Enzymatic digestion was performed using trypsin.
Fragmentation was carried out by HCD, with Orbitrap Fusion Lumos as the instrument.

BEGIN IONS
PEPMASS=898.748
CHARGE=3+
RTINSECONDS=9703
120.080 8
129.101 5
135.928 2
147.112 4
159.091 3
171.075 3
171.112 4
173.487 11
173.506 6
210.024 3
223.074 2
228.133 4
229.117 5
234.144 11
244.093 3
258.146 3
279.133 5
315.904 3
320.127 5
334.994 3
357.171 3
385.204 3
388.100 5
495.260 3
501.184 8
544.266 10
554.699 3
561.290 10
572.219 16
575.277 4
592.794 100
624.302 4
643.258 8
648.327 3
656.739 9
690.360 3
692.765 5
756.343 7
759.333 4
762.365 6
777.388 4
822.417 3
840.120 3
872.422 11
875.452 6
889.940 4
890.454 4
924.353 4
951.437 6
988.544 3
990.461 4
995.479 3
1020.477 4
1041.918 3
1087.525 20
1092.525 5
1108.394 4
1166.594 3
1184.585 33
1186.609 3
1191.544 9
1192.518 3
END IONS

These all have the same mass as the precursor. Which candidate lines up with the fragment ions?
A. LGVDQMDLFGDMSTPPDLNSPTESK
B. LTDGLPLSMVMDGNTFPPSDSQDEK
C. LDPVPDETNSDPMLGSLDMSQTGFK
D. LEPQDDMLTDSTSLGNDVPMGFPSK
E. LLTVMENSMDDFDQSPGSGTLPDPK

A, which is LGVDQMDLFGDMSTPPDLNSPTESK.

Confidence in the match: 99%
Annotation: 592.794 -> y11^2+, 1184.585 -> y11, 1087.525 -> y10, 872.422 -> b8, 234.144 -> y2, 544.266 -> y10^2+, 561.290 -> y5, 1191.544 -> b11, 120.080 -> imm F, 875.452 -> y8, 762.365 -> y7, 129.101 -> y1-H2O, 320.127 -> int MST, 229.117 -> int DL, 759.333 -> b7, 147.112 -> y1, 171.112 -> b2, 990.461 -> y9, 624.302 -> int PPDLNS, 228.133 -> int LN, 244.093 -> int DQ, 648.327 -> y6, 495.260 -> b5-H2O, 385.204 -> b4